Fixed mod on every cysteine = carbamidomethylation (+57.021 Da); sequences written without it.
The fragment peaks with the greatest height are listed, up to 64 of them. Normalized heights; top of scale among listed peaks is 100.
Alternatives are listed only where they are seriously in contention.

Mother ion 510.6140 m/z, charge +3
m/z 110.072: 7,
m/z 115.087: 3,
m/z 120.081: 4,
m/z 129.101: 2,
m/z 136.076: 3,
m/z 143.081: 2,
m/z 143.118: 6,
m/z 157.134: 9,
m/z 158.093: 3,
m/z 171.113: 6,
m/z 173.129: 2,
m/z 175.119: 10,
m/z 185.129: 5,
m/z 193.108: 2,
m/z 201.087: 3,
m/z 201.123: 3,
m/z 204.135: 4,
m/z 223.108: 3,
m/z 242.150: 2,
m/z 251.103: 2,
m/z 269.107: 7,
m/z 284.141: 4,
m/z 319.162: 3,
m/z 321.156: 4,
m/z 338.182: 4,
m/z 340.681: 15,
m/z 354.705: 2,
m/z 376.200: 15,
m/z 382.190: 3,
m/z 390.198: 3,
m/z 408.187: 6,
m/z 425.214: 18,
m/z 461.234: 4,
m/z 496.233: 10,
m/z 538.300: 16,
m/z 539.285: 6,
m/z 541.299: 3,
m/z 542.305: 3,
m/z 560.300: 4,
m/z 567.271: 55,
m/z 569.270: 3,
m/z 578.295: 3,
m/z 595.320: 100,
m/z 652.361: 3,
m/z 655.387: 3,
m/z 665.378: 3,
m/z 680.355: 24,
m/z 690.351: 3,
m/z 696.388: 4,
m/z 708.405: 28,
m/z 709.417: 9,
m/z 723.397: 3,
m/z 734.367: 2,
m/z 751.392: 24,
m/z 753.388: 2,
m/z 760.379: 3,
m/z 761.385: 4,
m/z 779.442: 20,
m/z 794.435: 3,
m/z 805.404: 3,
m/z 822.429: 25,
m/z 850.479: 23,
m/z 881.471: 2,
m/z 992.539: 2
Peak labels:
y1 +R: 175.119
y2 +Y: 338.182
y3 +S: 425.214
y4 +I: 538.300
y5 +G: 595.320
y6 +L: 708.405
y6++: 354.705
y7 +A: 779.442
y8 +A: 850.479
b2 +HM: 269.107
b3 +L: 382.190
b4 +N: 496.233
b5 +A: 567.271
b5++: 284.141
b6 +L: 680.355
b6++: 340.681
b7 +A: 751.392
b7++: 376.200
b8 +A: 822.429
b10 +LG: 992.539
y1-NH3: 158.093
y2-NH3: 321.156
y3-NH3: 408.187
y5-NH3: 578.295
b7-NH3: 734.367
b8-NH3: 805.404
a6: 652.361
a7: 723.397
a8: 794.435
int AA-CO: 115.087
int AA: 143.081
int AL-CO: 157.134
int IS-CO: 173.129
int AL: 185.129
int IS: 201.123
int SY-CO: 223.108
int SY: 251.103
H immonium: 110.072
Y immonium: 136.076
y6 13C: 709.417
Top candidate: HMLNALAALGISYR
Estimated confidence: 99%
Modified residues: none; Molecular formula: C68H112N20O18S; Error: +1.1 ppm; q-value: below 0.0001; From protein: 3-phosphoshikimate 1-carboxyvinyltransferase (aroA, Q7N6D5); Position in protein: 52-65; Species: Photorhabdus laumondii; Neutral mass: 1528.820 Da; Stretches of unproven order: H1-M2
Likely interfering peptide: VAAEGIILAEVAADGK, charge 3, m/z 509.62; its peaks: b2 171.113, y2 204.135, b3 242.150, y3 319.162, y4 390.198, y5 461.234, b6 541.299, y6 560.300, y8 760.379

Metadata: The sample was obtained from Photorhabdus laumondii. The study examines how the Hfq-dependent small RNA ArcZ controls specialized metabolite production in entomopathogenic bacteria by base-pairing with the mRNA of the repressor HexA. Label-free proteomics of bacterial cell pellets was used alongside transcriptomics to describe the regulon. Protease used: trypsin. The spectra were recorded on Q Exactive.